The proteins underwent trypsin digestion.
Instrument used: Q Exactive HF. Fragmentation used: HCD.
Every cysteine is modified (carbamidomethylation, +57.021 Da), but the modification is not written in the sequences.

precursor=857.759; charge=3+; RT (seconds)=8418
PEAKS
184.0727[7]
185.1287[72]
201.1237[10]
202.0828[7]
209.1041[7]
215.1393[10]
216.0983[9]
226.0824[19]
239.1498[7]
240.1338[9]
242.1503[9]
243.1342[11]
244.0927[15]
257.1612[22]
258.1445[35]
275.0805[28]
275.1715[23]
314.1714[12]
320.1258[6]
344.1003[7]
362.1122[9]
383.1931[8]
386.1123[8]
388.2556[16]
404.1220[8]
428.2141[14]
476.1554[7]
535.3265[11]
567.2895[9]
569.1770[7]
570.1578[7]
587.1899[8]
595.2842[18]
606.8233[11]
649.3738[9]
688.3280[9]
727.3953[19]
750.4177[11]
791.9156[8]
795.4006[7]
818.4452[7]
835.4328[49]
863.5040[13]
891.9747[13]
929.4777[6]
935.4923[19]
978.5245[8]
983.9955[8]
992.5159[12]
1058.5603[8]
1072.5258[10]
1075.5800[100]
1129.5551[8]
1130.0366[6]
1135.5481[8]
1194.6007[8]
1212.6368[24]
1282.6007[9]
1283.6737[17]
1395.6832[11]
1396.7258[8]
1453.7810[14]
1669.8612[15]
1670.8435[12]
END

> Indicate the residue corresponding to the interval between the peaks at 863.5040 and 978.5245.
The gap comes to 115.0205. The residue that fits is aspartate (D), residue mass 115.0269.

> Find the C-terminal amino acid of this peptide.
Residue: lysine (K).

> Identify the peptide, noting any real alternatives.
ALENCNSISEGLAHPDLTNFLQK 99%

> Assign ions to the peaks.
184.0727,int NS-H2O
185.1287,b2
201.1237,int SI
202.0828,int NS
209.1041,int AH
215.1393,int LT
216.0983,int TN
226.0824,int EN-H2O
242.1503,int LQ
243.1342,int LE
244.0927,int EN
257.1612,y2-H2O
258.1445,y2-NH3
275.0805,int NC
275.1715,y2
314.1714,b3
344.1003,int CNS-H2O
362.1122,int CNS
386.1123,int ENC-H2O
388.2556,y3
404.1220,int ENC
428.2141,b4
476.1554,int NCNS
535.3265,y4
606.8233,y10(2+)
649.3738,y5
688.3280,int PDLTNF
727.3953,y13(2+)
750.4177,y6
791.9156,y14(2+)
835.4328,y15(2+)
863.5040,y7
891.9747,y16(2+)
935.4923,y17(2+)
978.5245,y8
983.9955,y18-NH3(2+)
992.5159,y18(2+)
1058.5603,y9-NH3
1072.5258,y19(2+)
1075.5800,y9
1129.5551,y20(2+)
1212.6368,y10
1283.6737,y11
1453.7810,y13
1669.8612,y15

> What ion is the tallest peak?
The ion y9 accounts for m/z 1075.5800: the last 9 residues (PDLTNFLQK), charge 1+.